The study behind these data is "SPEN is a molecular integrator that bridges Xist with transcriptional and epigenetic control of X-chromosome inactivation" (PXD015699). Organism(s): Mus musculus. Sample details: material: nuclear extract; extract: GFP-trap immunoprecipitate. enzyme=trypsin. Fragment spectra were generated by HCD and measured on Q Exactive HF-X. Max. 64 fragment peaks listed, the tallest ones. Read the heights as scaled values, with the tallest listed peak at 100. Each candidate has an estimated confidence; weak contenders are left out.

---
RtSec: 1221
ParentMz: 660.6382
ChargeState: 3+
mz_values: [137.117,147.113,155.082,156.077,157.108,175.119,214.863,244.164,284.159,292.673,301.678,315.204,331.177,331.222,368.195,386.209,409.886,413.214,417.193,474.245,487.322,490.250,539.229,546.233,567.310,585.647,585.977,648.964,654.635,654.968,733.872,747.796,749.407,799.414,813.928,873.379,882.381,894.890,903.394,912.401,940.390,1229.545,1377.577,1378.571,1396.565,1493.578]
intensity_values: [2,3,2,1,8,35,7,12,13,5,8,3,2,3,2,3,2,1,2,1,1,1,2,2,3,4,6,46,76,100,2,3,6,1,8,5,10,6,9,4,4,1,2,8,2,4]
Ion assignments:
y1-H2O+	157.108
y1+	175.119
y3++	244.164
y4-H2O++	292.673
y4++	301.678
y2+	331.222
b3+	417.193
y3+	487.322
b8++	539.229
b4+	546.233
parent-H2O+++	654.635
parent-NH3+++	654.968
b13-NH3++	894.890
b13++	903.394
y13++	912.401
b7+	940.390
b10+	1378.571
b11+	1493.578
Leading candidate: RMEEEQHHWDDRRR, high
Formula: C80H122N32O26S
Precursor error: -0.1 ppm
Backbone bonds with an ion: 9 of 13
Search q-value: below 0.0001
Protein's organism: Mus musculus
Observed mass: 1978.893 Da